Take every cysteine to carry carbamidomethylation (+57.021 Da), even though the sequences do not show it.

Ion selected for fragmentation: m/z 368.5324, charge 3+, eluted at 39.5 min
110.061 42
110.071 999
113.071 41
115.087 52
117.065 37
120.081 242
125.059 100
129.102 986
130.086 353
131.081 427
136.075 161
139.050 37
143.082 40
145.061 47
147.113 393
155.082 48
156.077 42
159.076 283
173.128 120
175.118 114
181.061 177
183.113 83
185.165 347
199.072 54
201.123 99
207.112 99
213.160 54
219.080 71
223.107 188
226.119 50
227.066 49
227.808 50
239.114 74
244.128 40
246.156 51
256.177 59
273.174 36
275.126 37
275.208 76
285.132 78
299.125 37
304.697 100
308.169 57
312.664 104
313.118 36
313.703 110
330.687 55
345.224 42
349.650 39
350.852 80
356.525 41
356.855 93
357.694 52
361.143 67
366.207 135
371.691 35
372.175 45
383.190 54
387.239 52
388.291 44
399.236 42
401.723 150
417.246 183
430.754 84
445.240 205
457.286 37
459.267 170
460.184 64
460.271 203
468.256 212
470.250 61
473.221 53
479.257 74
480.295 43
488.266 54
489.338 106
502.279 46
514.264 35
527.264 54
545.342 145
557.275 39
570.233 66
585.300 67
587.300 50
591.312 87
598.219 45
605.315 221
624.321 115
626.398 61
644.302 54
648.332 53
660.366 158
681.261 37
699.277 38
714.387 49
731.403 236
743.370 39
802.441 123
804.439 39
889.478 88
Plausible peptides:
- QDSFHTLKK	99%
Mods: none
Molecular formula: C49H78N14O15
Precursor mass error: -1.6 ppm
Intensity explained: 36%
Backbone bonds with an ion: 8 of 8
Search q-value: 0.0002
Protein's organism: Mus musculus
Measured neutral mass: 1102.575 Da
Residues whose order the peaks leave open: none
Fragment annotation: {"110.07": "imm H", "129.10": "y1-H2O", "147.11": "y1", "130.09": "y1-NH3", "120.08": "imm F", "313.70": "y5²⁺", "489.34": "y4", "304.70": "y5-H2O²⁺", "430.75": "y7²⁺", "275.21": "y2", "479.26": "y8-H2O²⁺", "460.18": "b4-H2O", "626.40": "y5", "488.27": "y8²⁺", "387.24": "y6²⁺", "227.07": "b2-NH3", "598.22": "b5-NH3", "388.29": "y3", "480.30": "HTLK internal", "349.65": "b6-H2O²⁺", "699.28": "b6-NH3", "299.13": "b5-H2O²⁺"}
Another precursor seems to contribute: VLSAADKGNVK (3+, m/z 367.88): b2 213.16, y4 417.25, y5 545.34, y6 660.37, y7 731.40, y8 802.44, y9 889.48

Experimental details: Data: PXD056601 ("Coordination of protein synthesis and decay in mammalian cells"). The sample originates from Mus musculus. Digested with trypsin. MS2 spectra: HCD, acquired on Orbitrap Exploris 480.